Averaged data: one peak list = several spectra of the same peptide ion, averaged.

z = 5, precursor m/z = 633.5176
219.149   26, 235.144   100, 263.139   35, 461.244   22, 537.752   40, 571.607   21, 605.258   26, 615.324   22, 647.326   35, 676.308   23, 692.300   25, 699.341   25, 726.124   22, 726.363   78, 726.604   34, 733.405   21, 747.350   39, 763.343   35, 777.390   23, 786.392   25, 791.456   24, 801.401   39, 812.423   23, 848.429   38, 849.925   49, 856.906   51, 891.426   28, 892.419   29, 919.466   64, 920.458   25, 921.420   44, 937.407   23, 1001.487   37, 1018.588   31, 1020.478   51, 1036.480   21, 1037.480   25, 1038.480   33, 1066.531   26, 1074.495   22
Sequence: YVVITSVDRDDLRDGGAQHFADC(cam)ITAIR [0.60]
Explained peaks: 235.144 = a2+, 263.139 = b2+, 733.405 = y6+, 848.429 = y7+, 919.466 = y8+, 920.458 = y8+ isotope, 1066.531 = y9+

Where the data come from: The sample was obtained from Escherichia coli. Dissociation method: HCD.